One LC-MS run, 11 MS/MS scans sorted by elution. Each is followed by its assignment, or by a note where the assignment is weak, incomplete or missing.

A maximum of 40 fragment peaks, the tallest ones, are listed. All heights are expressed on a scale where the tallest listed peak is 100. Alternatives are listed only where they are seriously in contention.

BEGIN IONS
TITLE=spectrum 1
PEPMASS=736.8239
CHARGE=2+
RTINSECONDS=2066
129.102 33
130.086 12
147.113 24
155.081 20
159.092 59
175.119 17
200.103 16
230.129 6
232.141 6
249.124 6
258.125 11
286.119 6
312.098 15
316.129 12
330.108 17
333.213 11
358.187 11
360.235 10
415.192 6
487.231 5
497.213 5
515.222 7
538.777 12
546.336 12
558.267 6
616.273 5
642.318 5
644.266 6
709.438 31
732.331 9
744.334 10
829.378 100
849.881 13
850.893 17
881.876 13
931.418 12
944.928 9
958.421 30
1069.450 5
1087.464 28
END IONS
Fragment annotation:
175.12,y1 +R
558.27,y6
732.33,y8 +SS
829.38,y9 +P
415.19,y9 2+
958.42,y10 +E
1087.46,y11 +E
200.10,b3 +GAA
515.22,b5 +WE
644.27,b6 +E
1069.45,y11-H2O
497.21,b5-H2O
487.23,a5
616.27,a6
230.13,int(AW-CO)
258.13,int(AW)
316.13,int(WE)
159.09,Imm-W
Assignment: GAAWEEPSSGN(-nh3)GTAR, favoured
Measured neutral mass: 1471.633 Da

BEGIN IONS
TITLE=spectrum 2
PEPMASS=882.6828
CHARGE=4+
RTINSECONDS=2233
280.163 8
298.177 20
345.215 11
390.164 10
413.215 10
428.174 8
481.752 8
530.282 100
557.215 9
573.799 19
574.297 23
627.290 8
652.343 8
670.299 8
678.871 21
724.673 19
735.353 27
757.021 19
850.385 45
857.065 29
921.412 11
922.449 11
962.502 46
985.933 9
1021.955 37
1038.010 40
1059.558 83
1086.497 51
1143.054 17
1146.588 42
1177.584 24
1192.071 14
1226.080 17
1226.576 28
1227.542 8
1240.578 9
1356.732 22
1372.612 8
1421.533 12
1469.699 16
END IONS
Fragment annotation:
413.22,y3 +HEK
962.50,y9
481.75,y9 2+
1059.56,y10 +P
530.28,y10 2+
1146.59,y11 +S
573.80,y11 2+
1356.73,y13 +PI
678.87,y13 2+
1469.70,b13
735.35,b13 2+
627.29,b17 3+
1086.50,b19 2+ +YE
724.67,b19 3+
757.02,b20 3+ +P
670.30,b12-NH3 2+
1226.08,b22-H2O 2+
1226.58,b22-NH3 2+
280.16,int(IPS-H2O)
298.18,int(IPS)
390.16,int(EPY)
574.30,y11 2+ 13C
Assignment: GSRPGKS(ph)PERSHIPSEPYEPISPPQGPAVHEK, uncertain / GS(ph)RPGKSPERSHIPSEPYEPISPPQGPAVHEK, outside chance / GSRPGKSPERS(ph)HIPSEPYEPISPPQGPAVHEK, outside chance
Measured neutral mass: 3526.702 Da

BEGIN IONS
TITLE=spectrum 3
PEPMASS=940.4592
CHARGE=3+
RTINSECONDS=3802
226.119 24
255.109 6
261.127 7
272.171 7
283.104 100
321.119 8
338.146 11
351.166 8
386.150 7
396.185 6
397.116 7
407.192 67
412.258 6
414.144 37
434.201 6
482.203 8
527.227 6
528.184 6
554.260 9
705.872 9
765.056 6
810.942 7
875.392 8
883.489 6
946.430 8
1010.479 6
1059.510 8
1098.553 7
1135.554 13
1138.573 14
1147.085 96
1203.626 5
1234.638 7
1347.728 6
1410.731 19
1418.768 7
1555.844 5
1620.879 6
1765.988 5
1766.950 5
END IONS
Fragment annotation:
1234.64,y11
1347.73,y12 +L
1418.77,y13 +A
1555.84,y14 +H
1765.99,y16 +PL
883.49,y16 2+
1098.55,y20 2+
1147.09,y21 2+ +P
1203.63,y22 2+ +L
283.10,b3 +D(-h2o)GQ
414.14,b4 +M
527.23,b5 +L
1138.57,y21-NH3 2+
397.12,b4-NH3
255.11,a3
386.15,a4
Assignment: D(-h2o)GQMLPGEDEPLHALVTANTMENVKK, uncertain
Measured neutral mass: 2818.356 Da

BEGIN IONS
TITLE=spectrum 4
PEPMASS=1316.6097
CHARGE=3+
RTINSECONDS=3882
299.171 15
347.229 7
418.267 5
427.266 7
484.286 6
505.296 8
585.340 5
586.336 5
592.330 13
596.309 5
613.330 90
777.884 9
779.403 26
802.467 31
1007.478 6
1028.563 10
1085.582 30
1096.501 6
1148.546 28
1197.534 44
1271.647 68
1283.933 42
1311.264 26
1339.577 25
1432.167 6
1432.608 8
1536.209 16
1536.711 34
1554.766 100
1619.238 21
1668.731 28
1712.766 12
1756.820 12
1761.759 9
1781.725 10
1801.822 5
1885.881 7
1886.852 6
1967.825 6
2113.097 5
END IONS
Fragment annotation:
347.23,y3 +LSK
418.27,y4 +A
505.30,y5 +S
592.33,y6 +S
802.47,y8 +PL
1028.56,y10 +PE
1085.58,y11 +G
1271.65,y13 +GE
1554.77,y16 +PAD
777.88,y16 2+
1756.82,y18 +SD
1885.88,y19 +E
1007.48,y20 2+ +K
1536.21,y29 2+
299.17,b3 +VAQ
427.27,b4 +K
484.29,b5 +G
613.33,b6 +E
1096.50,b19 2+
1197.53,b21 2+ +SD
596.31,b6-NH3
779.40,b8-H3PO4
1148.55,b21-H3PO4 2+
1536.71,y29 2+ 13C
Assignment: VAQKGEPS(ph)PTWESNITEKESDPADGEGPEPLSSALSK, probable
Formula: C165H260N43O67P
Cleavages seen: 17 of 36
Measured neutral mass: 3946.807 Da

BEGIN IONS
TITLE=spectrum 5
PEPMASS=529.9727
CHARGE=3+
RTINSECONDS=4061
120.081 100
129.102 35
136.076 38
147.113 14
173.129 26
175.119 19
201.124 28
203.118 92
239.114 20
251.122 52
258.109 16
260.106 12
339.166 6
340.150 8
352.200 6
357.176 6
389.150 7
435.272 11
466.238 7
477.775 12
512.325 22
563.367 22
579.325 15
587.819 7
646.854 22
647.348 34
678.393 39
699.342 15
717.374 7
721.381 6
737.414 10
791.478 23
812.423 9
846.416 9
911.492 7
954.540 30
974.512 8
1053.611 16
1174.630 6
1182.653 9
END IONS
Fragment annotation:
147.11,y1 +K
717.37,y6
846.42,y7 +E
974.51,y8 +K
1174.63,y10 +SL
587.82,y10 2+
737.41,y13 2+ +SLV
201.12,b2 +LS
129.10,y1-H2O
173.13,a2
Assignment: LSLVSLKEVEDNLK as its M+1 isotope, probable
Formula: C70H123N17O24
Cleavages seen: 7 of 13
Measured neutral mass: 1586.896 Da (M+1 peak)

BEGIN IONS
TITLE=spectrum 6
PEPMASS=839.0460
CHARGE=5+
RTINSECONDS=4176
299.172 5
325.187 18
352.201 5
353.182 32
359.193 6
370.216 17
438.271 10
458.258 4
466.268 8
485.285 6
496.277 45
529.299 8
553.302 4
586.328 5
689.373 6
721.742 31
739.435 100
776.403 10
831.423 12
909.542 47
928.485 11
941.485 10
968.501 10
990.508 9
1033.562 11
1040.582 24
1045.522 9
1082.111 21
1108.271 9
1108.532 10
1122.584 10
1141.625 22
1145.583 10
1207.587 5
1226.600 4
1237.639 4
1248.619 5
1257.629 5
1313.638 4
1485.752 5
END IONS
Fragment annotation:
359.19,y3 +DPK
458.26,y4 +V
529.30,y5 +A
739.44,y7 +PL
909.54,y9 +GL
1040.58,y10 +M
1141.63,y11 +T
299.17,b3 +QLG
352.20,b4-H2O
353.18,b4-NH3
466.27,b5-NH3
553.30,b6-NH3
496.28,int(PLAVD)
Assignment: QLGAISQQGMSVQLRVPHSEHAKAPMGPLTMGLPLAVDPK as its M+1 isotope, uncertain
Measured neutral mass: 4190.194 Da (M+1 peak)

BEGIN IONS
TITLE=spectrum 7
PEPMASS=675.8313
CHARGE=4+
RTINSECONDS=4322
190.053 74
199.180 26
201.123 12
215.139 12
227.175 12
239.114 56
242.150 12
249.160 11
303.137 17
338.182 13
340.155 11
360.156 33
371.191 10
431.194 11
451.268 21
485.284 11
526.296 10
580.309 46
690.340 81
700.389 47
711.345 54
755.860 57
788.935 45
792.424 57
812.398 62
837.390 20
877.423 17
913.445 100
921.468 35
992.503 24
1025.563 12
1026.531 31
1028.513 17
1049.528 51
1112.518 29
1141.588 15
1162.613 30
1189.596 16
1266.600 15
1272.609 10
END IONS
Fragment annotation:
338.18,y2 +YR
451.27,y3 +L
580.31,y4 +E
711.35,y5 +M
812.40,y6 +T
913.45,y7 +T
1026.53,y8 +L
1189.60,y9 +Y
239.11,b2 +TH
1112.52,b10
1266.60,b12 +PG
690.34,b13 2+ +I
755.86,b14 2+ +M
837.39,b15 2+ +Y
215.14,int(LT)
Assignment: THTMLGREGEPGIMYLTTMELYR as its M+1 isotope, secure
Formula: C117H187N31O36S3
Cleavages seen: 12 of 22
Measured neutral mass: 2699.296 Da (M+1 peak)

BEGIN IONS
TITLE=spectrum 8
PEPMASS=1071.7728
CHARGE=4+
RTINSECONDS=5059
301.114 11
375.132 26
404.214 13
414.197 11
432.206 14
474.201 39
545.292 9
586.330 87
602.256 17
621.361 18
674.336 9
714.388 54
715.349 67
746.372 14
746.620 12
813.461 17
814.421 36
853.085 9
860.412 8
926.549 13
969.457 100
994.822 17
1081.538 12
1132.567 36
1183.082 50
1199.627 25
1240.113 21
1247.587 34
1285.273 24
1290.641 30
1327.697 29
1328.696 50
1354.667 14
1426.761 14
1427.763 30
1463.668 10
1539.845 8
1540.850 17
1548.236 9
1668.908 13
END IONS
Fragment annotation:
621.36,y5
1132.57,y10
1183.08,y20 2+
1354.67,y23 2+ +ETL
432.21,b5
545.29,b6 +L
674.34,b7 +E
860.41,b8 +W
1463.67,b14
301.11,b4-H2O
414.20,b5-H2O
404.21,a5
Assignment: SSSGLLEWDSKSDALETLGFLNHYQMKNPN(-nh3)GPYPYTLK, outside chance
Measured neutral mass: 4283.062 Da

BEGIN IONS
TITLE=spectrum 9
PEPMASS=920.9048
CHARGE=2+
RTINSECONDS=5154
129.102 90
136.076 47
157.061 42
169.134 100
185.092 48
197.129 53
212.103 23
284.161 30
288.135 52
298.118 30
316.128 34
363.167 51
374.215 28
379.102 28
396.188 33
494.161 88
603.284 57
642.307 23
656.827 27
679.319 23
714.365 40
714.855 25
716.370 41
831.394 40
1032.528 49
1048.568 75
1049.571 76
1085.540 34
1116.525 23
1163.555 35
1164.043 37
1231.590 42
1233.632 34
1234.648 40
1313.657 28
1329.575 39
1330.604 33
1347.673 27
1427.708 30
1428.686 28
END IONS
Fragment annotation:
494.16,y4
1329.58,y11
316.13,b2 +EW
1347.67,b11
185.09,y2-H3PO4
379.10,y3-H2O
396.19,y4-H3PO4
1231.59,y11-H3PO4
1427.71,y13-H3PO4
714.37,y13-H3PO4 2+
298.12,b2-H2O
1330.60,b11-NH3
288.14,a2
284.16,int(PVS)
Assignment: EWPVSSFNRPFPNS(ph)P, favoured
Measured neutral mass: 1839.795 Da

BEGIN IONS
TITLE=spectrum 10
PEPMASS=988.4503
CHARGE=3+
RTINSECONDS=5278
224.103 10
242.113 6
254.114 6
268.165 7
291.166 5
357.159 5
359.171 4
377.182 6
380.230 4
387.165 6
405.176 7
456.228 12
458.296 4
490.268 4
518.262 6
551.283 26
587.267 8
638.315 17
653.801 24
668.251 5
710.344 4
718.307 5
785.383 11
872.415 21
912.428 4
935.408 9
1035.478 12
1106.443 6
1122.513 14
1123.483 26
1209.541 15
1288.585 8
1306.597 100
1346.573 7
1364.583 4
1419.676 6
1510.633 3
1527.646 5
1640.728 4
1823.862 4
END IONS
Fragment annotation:
291.17,y3 +GSK
551.28,y5 +PY
638.32,y6 +S
785.38,y7 +F
872.42,y8 +S
1035.48,y9 +Y
1122.51,y10 +S
1209.54,y11 +S
1306.60,y12 +P
653.80,y12 2+
1419.68,y13 +L
710.34,y13 2+
357.16,b4
456.23,b5 +V
587.27,b6 +M
718.31,b7 +M
1123.48,b10 +QNY
1288.59,y12-H2O
1106.44,b10-NH3
268.17,int(PAV)
405.18,int(SPYG)
Assignment: GMPAVMMQNYP(ox)GSYLPSSYSFSPYGSK as its M+1 isotope, favoured / GMPAVMM(ox)QNYPGSYLPSSYSFSPYGSK as its M+1 isotope, outside chance
Measured neutral mass: 2962.329 Da (M+1 peak)

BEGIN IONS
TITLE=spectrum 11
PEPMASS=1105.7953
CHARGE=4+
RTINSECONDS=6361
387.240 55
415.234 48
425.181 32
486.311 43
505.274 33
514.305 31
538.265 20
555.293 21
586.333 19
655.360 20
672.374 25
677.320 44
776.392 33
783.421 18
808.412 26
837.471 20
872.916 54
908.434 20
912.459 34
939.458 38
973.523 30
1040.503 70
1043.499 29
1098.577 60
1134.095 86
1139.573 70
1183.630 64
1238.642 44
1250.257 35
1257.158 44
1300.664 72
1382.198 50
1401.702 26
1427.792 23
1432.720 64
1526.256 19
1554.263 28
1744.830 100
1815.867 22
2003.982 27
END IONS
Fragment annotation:
505.27,y4
677.32,y6 +GD
776.39,y7 +V
939.46,y8 +Y
1040.50,y9 +T
1139.57,y10 +V
1238.64,y11 +V
1401.70,y12 +Y
1744.83,y15 +PDM
872.92,y15 2+
1815.87,y16 +A
908.43,y16 2+
415.23,b4
514.31,b5 +V
672.37,b7 +SA
387.24,a4
486.31,a5
Assignment: GPFLVSAPLSTIINWEREFEMWAPDMYVVTYVGDKDSR as its M+1 isotope, probable
Formula: C203H300N48O59S2
Cleavages seen: 13 of 37
Measured neutral mass: 4419.152 Da (M+1 peak)

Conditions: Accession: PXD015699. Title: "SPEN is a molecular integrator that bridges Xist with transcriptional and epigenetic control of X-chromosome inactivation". In terms of species, the sample is from Mus musculus. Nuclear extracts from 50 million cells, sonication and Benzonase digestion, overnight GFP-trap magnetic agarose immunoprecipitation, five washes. Recorded for this sample: material: nuclear extract; extract: GFP-trap immunoprecipitate. Proteins were subjected to digestion with trypsin. Precursors were fragmented using HCD; instrument: Q Exactive HF-X.